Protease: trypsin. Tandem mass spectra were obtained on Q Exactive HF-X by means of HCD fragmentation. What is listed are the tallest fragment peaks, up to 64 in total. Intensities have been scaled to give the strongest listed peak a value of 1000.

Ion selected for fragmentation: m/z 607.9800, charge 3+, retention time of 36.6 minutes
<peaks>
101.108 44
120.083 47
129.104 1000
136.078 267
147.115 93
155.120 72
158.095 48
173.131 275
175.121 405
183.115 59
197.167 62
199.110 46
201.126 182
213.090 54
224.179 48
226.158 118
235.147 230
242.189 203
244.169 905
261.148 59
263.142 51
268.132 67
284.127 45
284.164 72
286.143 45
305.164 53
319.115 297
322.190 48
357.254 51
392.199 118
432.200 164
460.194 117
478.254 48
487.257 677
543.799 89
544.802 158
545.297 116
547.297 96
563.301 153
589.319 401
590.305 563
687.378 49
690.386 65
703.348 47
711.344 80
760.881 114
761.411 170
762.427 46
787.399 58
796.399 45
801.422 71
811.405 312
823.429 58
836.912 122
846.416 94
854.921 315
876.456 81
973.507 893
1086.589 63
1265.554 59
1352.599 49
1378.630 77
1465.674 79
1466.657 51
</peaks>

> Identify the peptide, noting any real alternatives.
{"LSTVDRDYANSNEIPK": "99%"}

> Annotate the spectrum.
101.108 -> immonium K, 129.104 -> y1-H2O, 136.078 -> immonium Y, 147.115 -> y1, 173.131 -> a2, 183.115 -> b2-H2O, 201.126 -> b2, 226.158 -> y2-H2O, 244.169 -> y2, 284.164 -> b3-H2O, 357.254 -> y3, 687.378 -> y6, 711.344 -> y12^2, 760.881 -> y13^2, 787.399 -> b7, 801.422 -> y7, 811.405 -> y14^2, 846.416 -> y15-NH3^2, 854.921 -> y15^2, 1465.674 -> b13

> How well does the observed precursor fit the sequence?
theoretical_mz=607.9708; error=+15.2 ppm.